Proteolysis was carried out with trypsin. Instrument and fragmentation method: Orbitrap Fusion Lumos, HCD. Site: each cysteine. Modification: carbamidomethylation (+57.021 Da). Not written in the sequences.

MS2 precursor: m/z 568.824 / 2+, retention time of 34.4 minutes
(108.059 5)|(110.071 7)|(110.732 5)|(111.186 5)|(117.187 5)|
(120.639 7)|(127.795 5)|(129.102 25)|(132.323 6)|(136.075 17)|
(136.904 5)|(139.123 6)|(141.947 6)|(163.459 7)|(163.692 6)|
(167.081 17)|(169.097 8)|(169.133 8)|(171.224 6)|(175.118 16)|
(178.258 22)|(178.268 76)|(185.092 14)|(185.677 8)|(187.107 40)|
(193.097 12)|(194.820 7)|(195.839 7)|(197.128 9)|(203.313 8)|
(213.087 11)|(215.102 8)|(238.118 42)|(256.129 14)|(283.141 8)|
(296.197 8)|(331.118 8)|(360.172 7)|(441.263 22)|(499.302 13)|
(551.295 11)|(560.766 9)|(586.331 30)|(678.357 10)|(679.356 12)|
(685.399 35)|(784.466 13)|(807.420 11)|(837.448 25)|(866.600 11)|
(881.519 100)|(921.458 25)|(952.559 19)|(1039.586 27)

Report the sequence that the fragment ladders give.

The precursor is at m/z 568.824, its charge is 2+, and its neutral mass is 1135.633 Da.

y ions: C-terminus first, starting mass water plus a proton (19.018):
y1 175.118: +156.100 = R
y 499.302: +324.184 = a stretch of undetermined residues
y 586.331: +87.029 = S
y 685.399: +99.068 = V
y 784.466: +99.067 = V
y 881.519: +97.053 = P
y 952.559: +71.040 = A
y 1039.586: +87.027 = S
Delta mass, final y ion to intact peptide (MH+): 97.05 = P

b ladder from the N-terminus, baseline proton = 1.007:
b2 185.092: +184.085 = perhaps P + S (order unknown)
b3 256.129: +71.037 = A

From these steps alone: PSAPVVS{324.184}R.

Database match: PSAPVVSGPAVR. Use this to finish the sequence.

The gap of 324.184 is GPAV, calculated 324.180.
Peptide mass: 1135.635 Da (calculated).

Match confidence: very high
Marked peaks: 175.118 = y1; 499.302 = y5; 586.331 = y6; 685.399 = y7; 784.466 = y8; 881.519 = y9; 441.263 = y9(2+); 952.559 = y10; 1039.586 = y11; 185.092 = b2; 256.129 = b3; 167.081 = b2-H2O; 238.118 = b3-H2O; 169.097 = internal AP; 169.133 = internal PV-CO; 187.107 = internal VS; 197.128 = internal PV; 296.197 = internal PVV